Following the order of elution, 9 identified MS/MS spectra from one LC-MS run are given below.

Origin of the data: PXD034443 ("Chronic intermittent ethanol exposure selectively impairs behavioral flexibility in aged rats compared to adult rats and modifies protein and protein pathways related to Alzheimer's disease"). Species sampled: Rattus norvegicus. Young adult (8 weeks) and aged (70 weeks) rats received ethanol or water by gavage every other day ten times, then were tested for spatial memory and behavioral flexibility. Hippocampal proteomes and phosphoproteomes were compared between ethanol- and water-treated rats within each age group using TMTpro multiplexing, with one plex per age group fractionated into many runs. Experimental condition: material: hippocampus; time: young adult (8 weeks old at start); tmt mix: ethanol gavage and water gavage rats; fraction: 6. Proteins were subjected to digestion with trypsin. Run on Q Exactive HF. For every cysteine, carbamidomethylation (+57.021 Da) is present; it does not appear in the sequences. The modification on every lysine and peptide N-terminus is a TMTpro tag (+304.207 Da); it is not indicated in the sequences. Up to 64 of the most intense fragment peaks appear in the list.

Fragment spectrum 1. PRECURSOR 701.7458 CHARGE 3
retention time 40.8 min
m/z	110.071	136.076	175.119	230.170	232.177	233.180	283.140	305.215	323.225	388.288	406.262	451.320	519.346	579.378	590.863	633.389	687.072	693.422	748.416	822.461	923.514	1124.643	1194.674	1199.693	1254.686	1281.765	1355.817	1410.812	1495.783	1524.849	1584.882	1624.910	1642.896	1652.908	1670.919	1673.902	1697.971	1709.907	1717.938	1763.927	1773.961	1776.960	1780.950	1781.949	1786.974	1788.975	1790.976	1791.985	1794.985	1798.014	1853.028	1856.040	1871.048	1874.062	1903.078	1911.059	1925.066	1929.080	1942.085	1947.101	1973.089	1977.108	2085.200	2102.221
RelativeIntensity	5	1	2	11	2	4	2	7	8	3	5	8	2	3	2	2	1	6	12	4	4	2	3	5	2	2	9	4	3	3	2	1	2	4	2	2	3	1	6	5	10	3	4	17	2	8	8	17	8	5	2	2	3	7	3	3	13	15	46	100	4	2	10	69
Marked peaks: y1 +K = 451.32 | y2 +Q = 579.38 | y3 +N = 693.42 | y4 +E = 822.46 | y5 +T = 923.51 | y6 +K = 1355.82 | y8 +ND = 1584.88 | y9 +L = 1697.97 | b1 +T = 406.26 | b2 +L = 519.35 | b3 +N = 633.39 | b4 +D = 748.42 | b5^2 +K = 590.86 | b6 +T = 1281.77 | b7 +E = 1410.81 | b8 +N = 1524.85 | b9 +Q = 1652.91 | a9 = 1624.91 | tag ion = 305.22
Suggested sequence: TLNDKTENQK
Chance of being right: 0.90
Modifications: only the fixed ones
Calculated mass: 2102.2153 Da
Precursor error: +0.1 ppm

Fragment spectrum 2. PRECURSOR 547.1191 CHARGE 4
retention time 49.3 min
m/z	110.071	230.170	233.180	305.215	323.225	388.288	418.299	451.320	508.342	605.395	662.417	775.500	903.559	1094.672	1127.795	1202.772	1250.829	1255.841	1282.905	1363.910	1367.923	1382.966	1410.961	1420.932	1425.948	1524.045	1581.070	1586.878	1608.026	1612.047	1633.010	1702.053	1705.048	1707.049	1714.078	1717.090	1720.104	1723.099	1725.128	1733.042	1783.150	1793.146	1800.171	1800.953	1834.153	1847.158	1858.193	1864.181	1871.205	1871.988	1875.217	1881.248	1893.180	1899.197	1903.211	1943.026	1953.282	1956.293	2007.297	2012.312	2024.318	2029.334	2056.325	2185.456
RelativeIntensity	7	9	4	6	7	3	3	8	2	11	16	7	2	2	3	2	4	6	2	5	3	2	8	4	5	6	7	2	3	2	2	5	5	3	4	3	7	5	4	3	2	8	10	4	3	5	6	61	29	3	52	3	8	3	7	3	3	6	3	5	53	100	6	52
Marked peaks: y1 +K = 451.32 | y2 +G = 508.34 | y3 +P = 605.40 | y4 +G = 662.42 | y5 +L = 775.50 | y6 +Q = 903.56 | b1 +L = 418.30 | b3 +KK = 1282.91 | b4 +Q = 1410.96 | b5 +L = 1524.05 | b6 +G = 1581.07 | a4 = 1382.97 | parent = 2185.46 | tag ion = 305.22
Suggested sequence: LKKQLGPGK
Chance of being right: 0.90
Modifications: only the fixed ones
Calculated mass: 2184.4464 Da
Precursor error: +0.4 ppm

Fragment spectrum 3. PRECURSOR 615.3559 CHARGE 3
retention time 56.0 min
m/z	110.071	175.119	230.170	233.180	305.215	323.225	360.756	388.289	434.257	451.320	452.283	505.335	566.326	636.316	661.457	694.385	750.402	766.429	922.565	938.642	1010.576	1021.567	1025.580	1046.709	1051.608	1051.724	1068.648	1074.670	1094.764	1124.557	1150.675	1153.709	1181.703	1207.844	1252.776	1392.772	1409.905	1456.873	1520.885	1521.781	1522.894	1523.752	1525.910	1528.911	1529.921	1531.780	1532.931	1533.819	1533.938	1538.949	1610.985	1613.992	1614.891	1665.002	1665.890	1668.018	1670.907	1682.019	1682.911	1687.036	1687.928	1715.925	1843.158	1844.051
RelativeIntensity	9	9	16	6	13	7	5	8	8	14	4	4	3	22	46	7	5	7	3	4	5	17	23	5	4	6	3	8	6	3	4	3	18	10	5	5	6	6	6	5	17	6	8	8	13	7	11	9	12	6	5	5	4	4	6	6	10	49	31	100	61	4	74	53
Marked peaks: y1 +R = 175.12 | y3^2 +KL = 360.76 | y5 +SD = 922.57 | y6 +E = 1051.61 | y7 +V = 1150.68 | y9 +NQ = 1392.77 | b1 +F = 452.28 | b2 +N = 566.33 | b3 +Q = 694.39 | b7 = 1124.56 | parent = 1844.05 | tag ion = 305.22
Suggested sequence: FNQVESDKLR
Chance of being right: 0.90
Modifications: only the fixed ones
Calculated mass: 1843.0449 Da
Precursor error: +0.5 ppm

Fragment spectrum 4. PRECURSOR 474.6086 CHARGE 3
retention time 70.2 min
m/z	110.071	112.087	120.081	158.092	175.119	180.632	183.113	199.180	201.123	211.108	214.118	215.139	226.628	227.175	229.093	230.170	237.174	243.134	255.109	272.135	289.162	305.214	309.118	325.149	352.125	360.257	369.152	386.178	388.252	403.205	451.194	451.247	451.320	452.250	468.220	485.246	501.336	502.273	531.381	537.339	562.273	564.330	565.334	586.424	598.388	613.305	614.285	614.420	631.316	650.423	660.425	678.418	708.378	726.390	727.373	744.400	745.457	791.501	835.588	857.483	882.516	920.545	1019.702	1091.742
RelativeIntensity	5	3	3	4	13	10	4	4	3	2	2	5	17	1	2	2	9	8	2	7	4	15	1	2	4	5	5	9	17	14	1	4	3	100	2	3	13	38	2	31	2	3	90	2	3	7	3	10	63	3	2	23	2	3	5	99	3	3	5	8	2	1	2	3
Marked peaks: y1 +R = 175.12 | y2 +N = 289.16 | y3 +N = 403.21 | y4 +V = 502.27 | y5 +E = 631.32 | y6 +L = 744.40 | y7 +L = 857.48 | b1 +M(+15.99) = 452.25 | b2 +I = 565.33 | b3 +L = 678.42 | b4 +L = 791.50 | b5 +E = 920.55 | y1-17 = 158.09 | y2-17 = 272.14 | y3-17 = 386.18 | y4-17 = 485.25 | y5-18 = 613.31 | y5-17 = 614.29 | y6-18 = 726.39 | y6-17 = 727.37 | b2-64 = 501.34 | b3-64 = 614.42 | a2 = 537.34 | a3 = 650.42 | int. IL-28 = 199.18 | int. VN = 214.12 | int. LE-28 = 215.14 | int. IL = 227.18 | int. NN = 229.09 | int. LE = 243.13 | R-17 immonium = 112.09 | tag ion = 305.21
Suggested sequence: M(+15.99)ILLEVNNR
Chance of being right: 0.99
Modifications: oxidation on M1
Calculated mass: 1420.8033 Da
Precursor error: +0.5 ppm

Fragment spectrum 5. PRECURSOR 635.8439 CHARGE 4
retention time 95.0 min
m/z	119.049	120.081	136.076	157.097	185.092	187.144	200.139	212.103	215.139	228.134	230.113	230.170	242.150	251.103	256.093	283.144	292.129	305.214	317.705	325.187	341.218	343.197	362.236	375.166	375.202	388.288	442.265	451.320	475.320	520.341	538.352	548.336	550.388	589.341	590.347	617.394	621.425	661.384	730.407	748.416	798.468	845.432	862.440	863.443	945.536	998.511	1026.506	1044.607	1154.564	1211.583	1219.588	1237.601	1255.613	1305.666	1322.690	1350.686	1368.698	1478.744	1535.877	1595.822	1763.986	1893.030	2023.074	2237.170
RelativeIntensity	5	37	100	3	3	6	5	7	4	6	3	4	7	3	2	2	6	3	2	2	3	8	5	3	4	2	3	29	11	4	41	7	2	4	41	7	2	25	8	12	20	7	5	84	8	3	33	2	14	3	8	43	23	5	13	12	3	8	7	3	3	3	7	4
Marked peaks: y1 +K = 451.32 | y2 +S = 538.35 | y4 +YP = 798.47 | y5 +F = 945.54 | y6 +V = 1044.61 | b1 +G = 362.24 | b2 +I = 475.32 | b3 +D = 590.35 | b4 +A = 661.38 | b5 +S = 748.42 | b6 +D = 863.44 | b7 +Y = 1026.51 | b8 +Q = 1154.56 | b9 +T = 1255.61 | b10 +I = 1368.70 | b12 +QV = 1595.82 | y2-18 = 520.34 | y3-18 = 617.39 | b5-18 = 730.41 | b6-18 = 845.43 | b9-18 = 1237.60 | b10-18 = 1350.69 | b11-18 = 1478.74 | a7 = 998.51 | int. PS-28 = 157.10 | int. PS = 185.09 | int. TI-28 = 187.14 | int. QV-28 = 200.14 | int. QT-18 = 212.10 | int. TI = 215.14 | int. QV = 228.13 | int. QT = 230.11 | int. IQ = 242.15 | int. YQ = 292.13 | int. QTI-18 = 325.19 | int. IQV = 341.22 | int. QTI = 343.20 | int. QVF = 375.20 | int. TIQV = 442.27 | F immonium = 120.08 | Y immonium = 136.08 | tag ion = 305.21
Suggested sequence: GIDASDYQTIQVFYPSK
Chance of being right: 0.99
Modifications: only the fixed ones
Calculated mass: 2539.3456 Da
Precursor error: +0.4 ppm

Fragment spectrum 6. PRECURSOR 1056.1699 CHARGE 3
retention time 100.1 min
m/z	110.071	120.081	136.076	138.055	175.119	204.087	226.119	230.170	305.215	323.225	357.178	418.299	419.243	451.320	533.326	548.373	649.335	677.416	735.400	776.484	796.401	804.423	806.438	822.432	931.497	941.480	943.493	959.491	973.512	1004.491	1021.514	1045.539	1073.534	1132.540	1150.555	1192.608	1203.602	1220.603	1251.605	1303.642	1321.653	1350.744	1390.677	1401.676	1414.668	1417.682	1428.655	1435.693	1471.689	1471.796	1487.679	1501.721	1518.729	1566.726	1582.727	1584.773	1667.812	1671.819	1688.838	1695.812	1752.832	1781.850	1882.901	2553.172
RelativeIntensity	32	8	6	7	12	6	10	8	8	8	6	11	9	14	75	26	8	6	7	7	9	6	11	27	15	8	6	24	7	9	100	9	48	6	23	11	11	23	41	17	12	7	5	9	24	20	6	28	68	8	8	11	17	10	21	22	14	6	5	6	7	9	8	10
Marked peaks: y1 +R = 175.12 | y3 +LM = 419.24 | y5 +TE = 649.34 | y6 +F = 796.40 | y8 +PQ = 1021.51 | y9 +E = 1150.56 | y10 +T = 1251.61 | y11 +Y = 1414.67 | y12 +G = 1471.69 | y13 +L = 1584.77 | b1 +L = 418.30 | b2 +D = 533.33 | b3 +W(+15.99) = 735.40 | b4 +S = 822.43 | b5 +H = 959.49 | b6 +N = 1073.53 | b7 +F = 1220.60 | b8 +T = 1321.65 | b9 +N = 1435.69 | b10 +M(+15.99) = 1582.73 | b11 +L = 1695.81 | b12 +G = 1752.83 | y8-17 = 1004.49 | y9-18 = 1132.54 | y15-64 = 1781.85 | y16-64 = 1882.90 | b4-18 = 804.42 | b5-18 = 941.48 | b8-18 = 1303.64 | b9-18 = 1417.68 | b10-64 = 1518.73 | b12-64 = 1688.84 | b22-18^2 = 1487.68 | a5 = 931.50 | a6 = 1045.54 | a7 = 1192.61 | a11 = 1667.81 | int. PQ = 226.12 | H immonium = 110.07 | F immonium = 120.08 | Y immonium = 136.08 | tag ion = 305.22
Suggested sequence: LDW(+15.99)SHNFTNM(+15.99)LGYTEPQFTELMR
Chance of being right: 0.99
Modifications: oxidation on W3 and oxidation on M10
Calculated mass: 3165.4860 Da
Precursor error: +0.6 ppm

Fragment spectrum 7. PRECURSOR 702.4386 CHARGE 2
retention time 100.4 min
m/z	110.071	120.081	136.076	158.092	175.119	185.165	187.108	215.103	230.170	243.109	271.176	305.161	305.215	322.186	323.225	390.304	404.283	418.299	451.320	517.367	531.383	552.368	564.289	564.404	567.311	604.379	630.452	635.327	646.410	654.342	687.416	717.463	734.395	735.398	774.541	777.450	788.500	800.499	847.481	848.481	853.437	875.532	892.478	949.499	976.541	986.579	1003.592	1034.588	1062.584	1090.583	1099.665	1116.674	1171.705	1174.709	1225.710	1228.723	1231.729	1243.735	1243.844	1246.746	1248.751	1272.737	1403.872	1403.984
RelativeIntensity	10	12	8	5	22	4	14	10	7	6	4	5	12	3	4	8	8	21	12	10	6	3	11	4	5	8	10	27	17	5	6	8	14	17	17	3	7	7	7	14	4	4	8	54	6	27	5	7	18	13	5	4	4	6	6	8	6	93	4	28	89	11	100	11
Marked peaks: y1 +R = 175.12 | y6 = 687.42 | y7 +I = 800.50 | y8 +W = 986.58 | b1 +I = 418.30 | b2 +W = 604.38 | b3 +I = 717.46 | b4 +A = 788.50 | b5 +S = 875.53 | b6 +Q = 1003.59 | b7 +L = 1116.67 | y1-17 = 158.09 | y2-17 = 271.18 | a1 = 390.30 | parent = 1403.87 | tag ion = 305.22
Suggested sequence: IWIASQLLR
Chance of being right: 0.99
Modifications: only the fixed ones
Calculated mass: 1402.8621 Da
Precursor error: +0.4 ppm

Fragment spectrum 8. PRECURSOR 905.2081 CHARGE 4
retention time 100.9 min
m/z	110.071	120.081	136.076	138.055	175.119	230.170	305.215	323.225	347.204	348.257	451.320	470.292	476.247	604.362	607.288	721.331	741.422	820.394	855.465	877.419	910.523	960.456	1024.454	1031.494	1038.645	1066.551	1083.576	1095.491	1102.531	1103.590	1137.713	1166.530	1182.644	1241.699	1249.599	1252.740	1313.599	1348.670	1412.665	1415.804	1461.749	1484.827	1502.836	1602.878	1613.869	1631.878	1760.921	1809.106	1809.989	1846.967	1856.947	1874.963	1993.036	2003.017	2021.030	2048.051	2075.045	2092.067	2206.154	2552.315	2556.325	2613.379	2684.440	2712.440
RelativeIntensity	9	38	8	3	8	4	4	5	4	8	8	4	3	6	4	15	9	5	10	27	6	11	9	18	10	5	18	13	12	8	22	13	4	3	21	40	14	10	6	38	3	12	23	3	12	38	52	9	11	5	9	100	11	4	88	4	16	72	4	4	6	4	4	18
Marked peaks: y1 +R = 175.12 | y3 +TA = 347.20 | y4 +E = 476.25 | y5 +M = 607.29 | y6 +N = 721.33 | y7 +V = 820.39 | y8 +G = 877.42 | y9 +M(+15.99) = 1024.45 | y10 +A = 1095.49 | y11 +A = 1166.53 | y12 +F = 1313.60 | y13 +V = 1412.67 | b3^2 +SKD = 470.29 | b4 +V = 1038.65 | b5 +V = 1137.71 | b6 +D = 1252.74 | b7 +Y = 1415.80 | b8 +S = 1502.84 | b9 +E = 1631.88 | b10 +E = 1760.92 | b11 +N = 1874.96 | b14 +FAI = 2206.15 | b14^2 = 1103.59 | y9-64 = 960.46 | y10-64 = 1031.49 | y11-64 = 1102.53 | y12-64 = 1249.60 | y13-64 = 1348.67 | y14-64 = 1461.75 | b8-18 = 1484.83 | b9-18 = 1613.87 | b11-18 = 1856.95 | b13-18 = 2075.05 | a11 = 1846.97 | F immonium = 120.08 | Y immonium = 136.08 | tag ion = 305.22
Suggested sequence: SKDVVDYSEENFAIVFAAM(+15.99)GVNMETAR
Chance of being right: 0.99
Modifications: oxidation on M19
Calculated mass: 3616.8039 Da
Precursor error: -0.2 ppm

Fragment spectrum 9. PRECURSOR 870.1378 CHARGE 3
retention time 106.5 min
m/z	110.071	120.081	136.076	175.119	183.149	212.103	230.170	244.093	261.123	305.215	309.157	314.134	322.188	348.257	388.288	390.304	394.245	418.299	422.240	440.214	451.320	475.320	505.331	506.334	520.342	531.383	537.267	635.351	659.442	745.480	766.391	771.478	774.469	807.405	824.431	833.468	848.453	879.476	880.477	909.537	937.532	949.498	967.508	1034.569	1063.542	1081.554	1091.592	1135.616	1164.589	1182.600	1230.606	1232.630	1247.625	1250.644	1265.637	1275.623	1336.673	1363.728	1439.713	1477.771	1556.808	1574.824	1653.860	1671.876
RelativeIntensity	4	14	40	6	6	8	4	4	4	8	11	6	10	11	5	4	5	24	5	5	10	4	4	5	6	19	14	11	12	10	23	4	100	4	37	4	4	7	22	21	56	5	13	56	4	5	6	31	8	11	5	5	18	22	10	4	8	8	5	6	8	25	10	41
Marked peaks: y1 +R = 175.12 | y2 +F = 322.19 | y6 = 824.43 | y9 +TPL = 1135.62 | y10 +D = 1250.64 | y11 +L = 1363.73 | y12 +N = 1477.77 | b1 +L = 418.30 | b2 +L = 531.38 | b3 +Q = 659.44 | b4 +D = 774.47 | b5 +Y = 937.53 | y6-17 = 807.41 | y10-18 = 1232.63 | a1 = 390.30 | a5 = 909.54 | int. PN = 212.10 | int. QD = 244.09 | int. YP = 261.12 | int. PPN = 309.16 | int. DTP = 314.13 | int. PPNL = 422.24 | int. PNLD = 440.21 | int. PPNLD = 537.27 | F immonium = 120.08 | Y immonium = 136.08 | tag ion = 305.22
Suggested sequence: LLQDYPPNLDTPLPYLEFR
Chance of being right: 0.99
Modifications: only the fixed ones
Calculated mass: 2607.3909 Da
Precursor error: +0.2 ppm